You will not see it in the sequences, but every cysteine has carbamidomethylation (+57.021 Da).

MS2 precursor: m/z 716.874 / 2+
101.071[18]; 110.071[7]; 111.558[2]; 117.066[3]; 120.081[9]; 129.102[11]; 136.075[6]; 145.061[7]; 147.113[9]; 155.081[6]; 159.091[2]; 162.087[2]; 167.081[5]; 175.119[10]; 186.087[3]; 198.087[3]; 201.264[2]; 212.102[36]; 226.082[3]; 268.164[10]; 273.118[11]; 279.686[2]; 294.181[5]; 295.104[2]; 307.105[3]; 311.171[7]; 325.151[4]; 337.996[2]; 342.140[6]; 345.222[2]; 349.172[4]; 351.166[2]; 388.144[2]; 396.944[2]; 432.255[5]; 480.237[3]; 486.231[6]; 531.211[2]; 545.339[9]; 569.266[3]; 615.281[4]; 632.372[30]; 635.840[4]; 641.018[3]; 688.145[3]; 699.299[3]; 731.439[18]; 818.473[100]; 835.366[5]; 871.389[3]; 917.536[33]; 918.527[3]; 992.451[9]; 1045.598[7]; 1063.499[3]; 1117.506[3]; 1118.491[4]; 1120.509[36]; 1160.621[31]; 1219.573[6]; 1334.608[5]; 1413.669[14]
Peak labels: 175.12 -> y1 +R, 345.22 -> y3 +GI, 432.26 -> y4 +S, 545.34 -> y5 +L, 632.37 -> y6 +S, 731.44 -> y7 +V, 818.47 -> y8 +S, 917.54 -> y9 +V, 1045.60 -> y10 +Q, 1160.62 -> y11 +S[Formyl], 145.06 -> b2 +SG, 273.12 -> b3 +Q, 388.14 -> b4 +S[Formyl], 615.28 -> b6 +QV, 635.84 -> y12-H2O++, 871.39 -> b9-NH3, 117.07 -> a2, 186.09 -> internal-GQ, 101.07 -> Imm-Q
Plausible peptides:
  SGQS[Formyl]QVSVSLSGIR (90%)
Mods: formylation on S4 | Formula: C58H101N19O23 | Share of listed intensity explained: 53% | Protein: Polysaccharide export protein (Fjoh_0353, A5FN31) | Residues: 221-234 | Species: Flavobacterium johnsoniae | Residues the ladder does not order: S1-G2, G12-I13

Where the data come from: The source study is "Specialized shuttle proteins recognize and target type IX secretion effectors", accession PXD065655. Sample: Flavobacterium johnsoniae. Conditions of this sample: strain: CJ1827 (streptomycin-resistant derivative of ATCC 17061); material: cell lysate; medium: Casitone Yeast Extract (CYE); extract: anti-GFP co-immunoprecipitation after DSSO cross-linking. The protease here was trypsin. The instrument in this experiment was Q Exactive Plus. Fragments with a clear isotope pattern were recalculated as singly charged ions.